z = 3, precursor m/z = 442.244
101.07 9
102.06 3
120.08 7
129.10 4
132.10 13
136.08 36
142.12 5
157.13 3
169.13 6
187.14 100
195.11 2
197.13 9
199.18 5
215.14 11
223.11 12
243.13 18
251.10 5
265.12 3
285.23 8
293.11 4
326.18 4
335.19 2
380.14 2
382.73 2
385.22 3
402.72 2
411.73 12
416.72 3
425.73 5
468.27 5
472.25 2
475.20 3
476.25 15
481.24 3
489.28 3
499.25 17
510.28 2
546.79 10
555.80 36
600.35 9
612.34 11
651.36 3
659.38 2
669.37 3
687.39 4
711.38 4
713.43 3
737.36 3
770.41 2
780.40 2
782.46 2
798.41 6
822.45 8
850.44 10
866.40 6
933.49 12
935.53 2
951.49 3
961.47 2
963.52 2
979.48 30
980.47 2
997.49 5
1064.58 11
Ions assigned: 187.14 = a2 | 136.08 = imm(Y) | 555.80 = y9^2 | 979.48 = y8-18 | 243.13 = y2-18 | 499.25 = y8^2 | 132.10 = y1 | 223.11 = internal-SY-28 | 1064.58 = b9 | 215.14 = b2 | 612.34 = y10^2 | 546.79 = y9-18^2 | 197.13 = b2-18 | 997.49 = y8 | 251.10 = internal-SY | 293.11 = internal-YE | 265.12 = internal-YE-28 | 385.22 = internal-LDR | 102.06 = imm(E) | 380.14 = internal-SYE | 980.47 = y8-17
Ranked matches:
1. TLLDRSKSYEL - almost certain
Calculated mass: 1323.7034 Da
Explained intensity: 63%
Backbone bonds with an ion: 5 of 10
Measured neutral mass: 1323.710 Da
Residues whose order the peaks leave open: D4-Y9

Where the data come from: The sample originates from Homo sapiens. Sample details: extract: MHC class I immunoprecipitated peptides. Keep in mind that nobody digested this sample with a protease before measuring it. Spectra from orbitrap.